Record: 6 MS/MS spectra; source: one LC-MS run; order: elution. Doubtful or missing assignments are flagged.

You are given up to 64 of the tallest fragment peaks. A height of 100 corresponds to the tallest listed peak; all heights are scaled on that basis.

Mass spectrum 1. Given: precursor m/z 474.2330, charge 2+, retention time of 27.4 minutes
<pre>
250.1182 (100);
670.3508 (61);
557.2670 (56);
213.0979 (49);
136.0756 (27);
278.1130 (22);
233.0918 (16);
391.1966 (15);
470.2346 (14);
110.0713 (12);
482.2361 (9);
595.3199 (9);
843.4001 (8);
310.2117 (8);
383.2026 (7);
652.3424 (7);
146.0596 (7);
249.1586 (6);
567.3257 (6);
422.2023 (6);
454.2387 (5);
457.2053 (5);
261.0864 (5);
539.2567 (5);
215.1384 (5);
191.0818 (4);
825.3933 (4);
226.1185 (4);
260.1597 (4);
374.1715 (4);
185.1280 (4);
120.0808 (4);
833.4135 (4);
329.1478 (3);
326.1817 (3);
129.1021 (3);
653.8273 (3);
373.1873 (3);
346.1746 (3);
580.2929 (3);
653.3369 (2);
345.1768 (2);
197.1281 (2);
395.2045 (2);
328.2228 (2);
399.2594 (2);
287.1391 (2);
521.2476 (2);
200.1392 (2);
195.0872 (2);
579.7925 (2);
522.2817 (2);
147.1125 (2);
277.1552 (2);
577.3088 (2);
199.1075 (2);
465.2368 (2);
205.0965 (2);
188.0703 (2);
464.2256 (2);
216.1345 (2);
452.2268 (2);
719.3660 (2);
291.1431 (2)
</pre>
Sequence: NYLSSGLHG
Chance of being right: 0.99
Fragment ions:
<pre>
250.1182 (100) = a2;
670.3508 (61) = y7;
557.2670 (56) = y6;
213.0979 (49) = y2;
136.0756 (27) = immonium Y;
278.1130 (22) = b2;
233.0918 (16) = ?;
391.1966 (15) = b3;
470.2346 (14) = y5;
110.0713 (12) = immonium H;
482.2361 (9) = ?;
595.3199 (9) = ?;
843.4001 (8) = ?;
310.2117 (8) = ?;
383.2026 (7) = y4;
652.3424 (7) = y7-H2O;
146.0596 (7) = ?;
249.1586 (6) = int(YL-CO);
567.3257 (6) = ?;
422.2023 (6) = ?;
454.2387 (5) = ?;
457.2053 (5) = ?;
261.0864 (5) = b2-NH3;
539.2567 (5) = y6-H2O;
215.1384 (5) = ?;
191.0818 (4) = ?;
825.3933 (4) = ?;
226.1185 (4) = ?;
260.1597 (4) = ?;
374.1715 (4) = b3-NH3;
185.1280 (4) = ?;
120.0808 (4) = ?;
833.4135 (4) = y8;
329.1478 (3) = ?;
326.1817 (3) = y3;
129.1021 (3) = ?;
653.8273 (3) = ?;
373.1873 (3) = b3-H2O;
346.1746 (3) = ?;
580.2929 (3) = ?;
653.3369 (2) = y7-H2O+i;
345.1768 (2) = int(LSSG);
197.1281 (2) = ?;
395.2045 (2) = int(SGLH);
328.2228 (2) = ?;
399.2594 (2) = ?;
287.1391 (2) = ?;
521.2476 (2) = ?;
200.1392 (2) = ?;
195.0872 (2) = y2-H2O;
579.7925 (2) = ?;
522.2817 (2) = ?;
147.1125 (2) = ?;
277.1552 (2) = int(YL);
577.3088 (2) = ?;
199.1075 (2) = ?;
465.2368 (2) = ?;
205.0965 (2) = ?;
188.0703 (2) = ?;
464.2256 (2) = ?;
216.1345 (2) = ?;
452.2268 (2) = y5-H2O;
719.3660 (2) = ?;
291.1431 (2) = ?
</pre>

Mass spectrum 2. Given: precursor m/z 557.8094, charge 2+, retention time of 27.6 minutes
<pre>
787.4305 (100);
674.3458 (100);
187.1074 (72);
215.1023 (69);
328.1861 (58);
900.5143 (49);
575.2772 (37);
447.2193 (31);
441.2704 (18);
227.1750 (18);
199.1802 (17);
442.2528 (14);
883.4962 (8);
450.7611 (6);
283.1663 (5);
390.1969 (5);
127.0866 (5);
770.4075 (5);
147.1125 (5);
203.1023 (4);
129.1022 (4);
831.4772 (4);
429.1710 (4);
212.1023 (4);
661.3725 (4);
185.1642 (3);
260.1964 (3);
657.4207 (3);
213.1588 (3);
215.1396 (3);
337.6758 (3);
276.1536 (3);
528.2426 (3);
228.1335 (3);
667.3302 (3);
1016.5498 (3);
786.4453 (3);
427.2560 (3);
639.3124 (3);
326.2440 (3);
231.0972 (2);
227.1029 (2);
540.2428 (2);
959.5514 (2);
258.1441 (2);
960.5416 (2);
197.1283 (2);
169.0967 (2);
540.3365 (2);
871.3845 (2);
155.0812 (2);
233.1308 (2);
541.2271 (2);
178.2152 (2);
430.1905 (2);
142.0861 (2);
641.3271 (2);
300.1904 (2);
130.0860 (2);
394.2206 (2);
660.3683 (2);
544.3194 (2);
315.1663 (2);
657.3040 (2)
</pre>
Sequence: DVILVQGNEK
Chance of being right: 0.99
Fragment ions:
<pre>
787.4305 (100) = y7;
674.3458 (100) = y6;
187.1074 (72) = a2;
215.1023 (69) = b2;
328.1861 (58) = b3;
900.5143 (49) = y8;
575.2772 (37) = y5;
447.2193 (31) = y4;
441.2704 (18) = b4;
227.1750 (18) = int(IL);
199.1802 (17) = int(IL-CO);
442.2528 (14) = ?;
883.4962 (8) = ?;
450.7611 (6) = y8^2;
283.1663 (5) = ?;
390.1969 (5) = y3;
127.0866 (5) = ?;
770.4075 (5) = y7-NH3;
147.1125 (5) = y1;
203.1023 (4) = ?;
129.1022 (4) = y1-H2O;
831.4772 (4) = ?;
429.1710 (4) = int(QGNE);
212.1023 (4) = ?;
661.3725 (4) = ?;
185.1642 (3) = int(VI-CO);
260.1964 (3) = ?;
657.4207 (3) = ?;
213.1588 (3) = int(VI);
215.1396 (3) = ?;
337.6758 (3) = y6^2;
276.1536 (3) = y2;
528.2426 (3) = ?;
228.1335 (3) = int(VQ);
667.3302 (3) = ?;
1016.5498 (3) = ?;
786.4453 (3) = ?;
427.2560 (3) = ?;
639.3124 (3) = ?;
326.2440 (3) = int(VIL);
231.0972 (2) = ?;
227.1029 (2) = ?;
540.2428 (2) = ?;
959.5514 (2) = ?;
258.1441 (2) = y2-H2O;
960.5416 (2) = ?;
197.1283 (2) = ?;
169.0967 (2) = ?;
540.3365 (2) = b5;
871.3845 (2) = ?;
155.0812 (2) = ?;
233.1308 (2) = ?;
541.2271 (2) = ?;
178.2152 (2) = ?;
430.1905 (2) = y4-NH3;
142.0861 (2) = ?;
641.3271 (2) = ?;
300.1904 (2) = a3;
130.0860 (2) = y1-NH3;
394.2206 (2) = y7^2;
660.3683 (2) = ?;
544.3194 (2) = ?;
315.1663 (2) = ?;
657.3040 (2) = ?
</pre>

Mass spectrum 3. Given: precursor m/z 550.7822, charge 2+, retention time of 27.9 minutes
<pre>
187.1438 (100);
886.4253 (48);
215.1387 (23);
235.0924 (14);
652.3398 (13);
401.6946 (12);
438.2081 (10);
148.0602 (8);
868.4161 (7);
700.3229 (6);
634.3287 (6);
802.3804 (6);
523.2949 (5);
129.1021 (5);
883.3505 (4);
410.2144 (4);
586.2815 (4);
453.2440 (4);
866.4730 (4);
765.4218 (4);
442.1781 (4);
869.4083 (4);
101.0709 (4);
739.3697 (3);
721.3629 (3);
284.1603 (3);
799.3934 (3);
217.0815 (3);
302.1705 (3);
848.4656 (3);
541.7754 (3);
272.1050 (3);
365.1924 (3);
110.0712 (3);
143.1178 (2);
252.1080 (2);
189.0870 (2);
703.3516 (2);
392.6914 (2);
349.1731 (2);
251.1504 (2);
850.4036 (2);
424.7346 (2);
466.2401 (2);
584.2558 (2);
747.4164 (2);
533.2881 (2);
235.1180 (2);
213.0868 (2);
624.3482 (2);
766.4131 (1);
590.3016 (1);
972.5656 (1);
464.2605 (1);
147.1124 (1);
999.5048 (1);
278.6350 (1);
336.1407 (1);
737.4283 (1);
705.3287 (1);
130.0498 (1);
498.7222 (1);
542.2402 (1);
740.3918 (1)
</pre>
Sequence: TLSVNHLTSE
Chance of being right: 0.99
Fragment ions:
<pre>
187.1438 (100) = a2;
886.4253 (48) = y8;
215.1387 (23) = b2;
235.0924 (14) = y2;
652.3398 (13) = b6;
401.6946 (12) = ?;
438.2081 (10) = int(SVNH);
148.0602 (8) = y1;
868.4161 (7) = y8-H2O;
700.3229 (6) = y6;
634.3287 (6) = b6-H2O;
802.3804 (6) = ?;
523.2949 (5) = ?;
129.1021 (5) = ?;
883.3505 (4) = ?;
410.2144 (4) = ?;
586.2815 (4) = y5;
453.2440 (4) = ?;
866.4730 (4) = b8;
765.4218 (4) = b7;
442.1781 (4) = ?;
869.4083 (4) = y8-H2O+i;
101.0709 (4) = ?;
739.3697 (3) = ?;
721.3629 (3) = ?;
284.1603 (3) = b3-H2O;
799.3934 (3) = y7;
217.0815 (3) = y2-H2O;
302.1705 (3) = b3;
848.4656 (3) = b8-H2O;
541.7754 (3) = precursor-H2O^2;
272.1050 (3) = ?;
365.1924 (3) = int(NHL);
110.0712 (3) = immonium H;
143.1178 (2) = ?;
252.1080 (2) = int(NH);
189.0870 (2) = int(TS);
703.3516 (2) = ?;
392.6914 (2) = ?;
349.1731 (2) = ?;
251.1504 (2) = int(HL);
850.4036 (2) = ?;
424.7346 (2) = b8-H2O^2;
466.2401 (2) = int(NHLT);
584.2558 (2) = ?;
747.4164 (2) = b7-H2O;
533.2881 (2) = ?;
235.1180 (2) = ?;
213.0868 (2) = ?;
624.3482 (2) = a6;
766.4131 (1) = b7+i;
590.3016 (1) = ?;
972.5656 (1) = ?;
464.2605 (1) = int(VNHL);
147.1124 (1) = ?;
999.5048 (1) = y9;
278.6350 (1) = ?;
336.1407 (1) = y3;
737.4283 (1) = a7;
705.3287 (1) = ?;
130.0498 (1) = y1-H2O;
498.7222 (1) = ?;
542.2402 (1) = ?;
740.3918 (1) = ?
</pre>

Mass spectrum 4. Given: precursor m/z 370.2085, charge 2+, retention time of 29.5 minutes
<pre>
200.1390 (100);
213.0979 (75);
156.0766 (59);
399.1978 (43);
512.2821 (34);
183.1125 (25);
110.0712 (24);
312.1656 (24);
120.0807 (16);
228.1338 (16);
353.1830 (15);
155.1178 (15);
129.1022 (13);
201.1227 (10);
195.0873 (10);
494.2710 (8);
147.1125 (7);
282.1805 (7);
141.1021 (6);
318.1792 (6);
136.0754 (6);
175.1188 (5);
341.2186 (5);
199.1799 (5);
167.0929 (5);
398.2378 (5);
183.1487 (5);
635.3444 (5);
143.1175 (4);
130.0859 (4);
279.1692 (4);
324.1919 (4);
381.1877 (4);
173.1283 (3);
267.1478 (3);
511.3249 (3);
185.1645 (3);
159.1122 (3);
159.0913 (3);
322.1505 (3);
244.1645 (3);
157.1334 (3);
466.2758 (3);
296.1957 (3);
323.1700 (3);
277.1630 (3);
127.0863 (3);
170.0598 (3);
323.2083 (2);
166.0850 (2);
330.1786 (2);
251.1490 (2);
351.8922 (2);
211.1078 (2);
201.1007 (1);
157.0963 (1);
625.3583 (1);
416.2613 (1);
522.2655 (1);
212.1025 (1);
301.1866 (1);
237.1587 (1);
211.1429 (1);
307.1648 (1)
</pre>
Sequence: NLLSVGH
Chance of being right: 0.99
Fragment ions:
<pre>
200.1390 (100) = a2;
213.0979 (75) = y2;
156.0766 (59) = y1;
399.1978 (43) = y4;
512.2821 (34) = y5;
183.1125 (25) = int(LS-H2O);
110.0712 (24) = immonium H;
312.1656 (24) = y3;
120.0807 (16) = ?;
228.1338 (16) = b2;
353.1830 (15) = ?;
155.1178 (15) = ?;
129.1022 (13) = int(VG-CO);
201.1227 (10) = int(LS);
195.0873 (10) = y2-H2O;
494.2710 (8) = y5-H2O;
147.1125 (7) = ?;
282.1805 (7) = ?;
141.1021 (6) = ?;
318.1792 (6) = ?;
136.0754 (6) = ?;
175.1188 (5) = ?;
341.2186 (5) = b3;
199.1799 (5) = ?;
167.0929 (5) = ?;
398.2378 (5) = ?;
183.1487 (5) = ?;
635.3444 (5) = ?;
143.1175 (4) = ?;
130.0859 (4) = ?;
279.1692 (4) = ?;
324.1919 (4) = b3-NH3;
381.1877 (4) = y4-H2O;
173.1283 (3) = int(LS-CO);
267.1478 (3) = ?;
511.3249 (3) = ?;
185.1645 (3) = ?;
159.1122 (3) = ?;
159.0913 (3) = ?;
322.1505 (3) = ?;
244.1645 (3) = ?;
157.1334 (3) = ?;
466.2758 (3) = ?;
296.1957 (3) = ?;
323.1700 (3) = ?;
277.1630 (3) = ?;
127.0863 (3) = ?;
170.0598 (3) = ?;
323.2083 (2) = b3-H2O;
166.0850 (2) = ?;
330.1786 (2) = ?;
251.1490 (2) = ?;
351.8922 (2) = ?;
211.1078 (2) = b2-NH3;
201.1007 (1) = ?;
157.0963 (1) = int(VG);
625.3583 (1) = ?;
416.2613 (1) = ?;
522.2655 (1) = ?;
212.1025 (1) = ?;
301.1866 (1) = ?;
237.1587 (1) = ?;
211.1429 (1) = ?;
307.1648 (1) = ?
</pre>

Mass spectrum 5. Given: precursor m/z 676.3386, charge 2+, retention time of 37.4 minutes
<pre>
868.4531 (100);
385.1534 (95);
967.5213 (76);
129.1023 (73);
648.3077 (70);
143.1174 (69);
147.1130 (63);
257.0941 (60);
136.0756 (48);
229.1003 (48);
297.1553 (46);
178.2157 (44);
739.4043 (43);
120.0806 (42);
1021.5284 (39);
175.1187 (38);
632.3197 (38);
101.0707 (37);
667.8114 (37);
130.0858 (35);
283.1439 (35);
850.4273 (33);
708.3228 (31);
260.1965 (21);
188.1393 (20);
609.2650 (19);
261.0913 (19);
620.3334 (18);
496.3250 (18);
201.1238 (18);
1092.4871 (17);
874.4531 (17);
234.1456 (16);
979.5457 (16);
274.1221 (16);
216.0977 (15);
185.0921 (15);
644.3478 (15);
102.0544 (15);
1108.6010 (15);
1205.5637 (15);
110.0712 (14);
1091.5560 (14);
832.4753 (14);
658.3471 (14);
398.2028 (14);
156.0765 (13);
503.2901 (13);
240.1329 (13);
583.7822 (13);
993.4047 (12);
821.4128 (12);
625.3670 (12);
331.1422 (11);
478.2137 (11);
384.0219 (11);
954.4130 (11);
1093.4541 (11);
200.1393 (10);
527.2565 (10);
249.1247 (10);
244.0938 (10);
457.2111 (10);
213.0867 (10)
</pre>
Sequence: C[Pyro-carbamidomethyl]LQVENEHVLK
Chance of being right: 0.75
Fragment ions:
<pre>
868.4531 (100) = y7;
385.1534 (95) = b3;
967.5213 (76) = y8;
129.1023 (73) = y1-H2O;
648.3077 (70) = ?;
143.1174 (69) = ?;
147.1130 (63) = y1;
257.0941 (60) = b2;
136.0756 (48) = ?;
229.1003 (48) = a2;
297.1553 (46) = ?;
178.2157 (44) = ?;
739.4043 (43) = y6;
120.0806 (42) = ?;
1021.5284 (39) = ?;
175.1187 (38) = ?;
632.3197 (38) = ?;
101.0707 (37) = immonium Q;
667.8114 (37) = ?;
130.0858 (35) = y1-NH3;
283.1439 (35) = ?;
850.4273 (33) = ?;
708.3228 (31) = ?;
260.1965 (21) = y2;
188.1393 (20) = ?;
609.2650 (19) = ?;
261.0913 (19) = ?;
620.3334 (18) = ?;
496.3250 (18) = y4;
201.1238 (18) = ?;
1092.4871 (17) = b9;
874.4531 (17) = ?;
234.1456 (16) = ?;
979.5457 (16) = ?;
274.1221 (16) = ?;
216.0977 (15) = ?;
185.0921 (15) = ?;
644.3478 (15) = ?;
102.0544 (15) = immonium E;
1108.6010 (15) = ?;
1205.5637 (15) = b10;
110.0712 (14) = immonium H;
1091.5560 (14) = ?;
832.4753 (14) = ?;
658.3471 (14) = ?;
398.2028 (14) = ?;
156.0765 (13) = ?;
503.2901 (13) = ?;
240.1329 (13) = ?;
583.7822 (13) = ?;
993.4047 (12) = b8;
821.4128 (12) = ?;
625.3670 (12) = y5;
331.1422 (11) = ?;
478.2137 (11) = ?;
384.0219 (11) = ?;
954.4130 (11) = ?;
1093.4541 (11) = ?;
200.1393 (10) = ?;
527.2565 (10) = ?;
249.1247 (10) = ?;
244.0938 (10) = ?;
457.2111 (10) = ?;
213.0867 (10) = ?
</pre>

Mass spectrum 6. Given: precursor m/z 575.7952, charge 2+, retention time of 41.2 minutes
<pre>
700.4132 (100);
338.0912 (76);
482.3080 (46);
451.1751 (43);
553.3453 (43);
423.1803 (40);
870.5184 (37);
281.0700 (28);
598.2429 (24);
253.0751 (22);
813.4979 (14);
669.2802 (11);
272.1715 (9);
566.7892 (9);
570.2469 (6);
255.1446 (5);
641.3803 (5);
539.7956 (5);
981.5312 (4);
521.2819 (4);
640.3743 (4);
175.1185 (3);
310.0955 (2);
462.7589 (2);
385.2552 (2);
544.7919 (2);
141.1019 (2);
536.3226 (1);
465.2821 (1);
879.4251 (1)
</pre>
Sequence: C[Pyro-carbamidomethyl]HGIFAPLPR
Chance of being right: 0.75
Fragment ions:
<pre>
700.4132 (100) = y6;
338.0912 (76) = b3;
482.3080 (46) = y4;
451.1751 (43) = b4;
553.3453 (43) = y5;
423.1803 (40) = a4;
870.5184 (37) = y8;
281.0700 (28) = b2;
598.2429 (24) = b5;
253.0751 (22) = a2;
813.4979 (14) = y7;
669.2802 (11) = b6;
272.1715 (9) = y2;
566.7892 (9) = precursor-H2O^2;
570.2469 (6) = a5;
255.1446 (5) = y2-NH3;
641.3803 (5) = ?;
539.7956 (5) = ?;
981.5312 (4) = ?;
521.2819 (4) = ?;
640.3743 (4) = ?;
175.1185 (3) = y1;
310.0955 (2) = a3;
462.7589 (2) = ?;
385.2552 (2) = y3;
544.7919 (2) = ?;
141.1019 (2) = ?;
536.3226 (1) = y5-NH3;
465.2821 (1) = y4-NH3;
879.4251 (1) = b8
</pre>

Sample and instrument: Experimental condition: run type: standard; material: synthetic tryptic peptide pool. Peptides were fragmented with HCD and the spectra were recorded on Orbitrap Fusion ETD. The sample consists of synthetic peptides.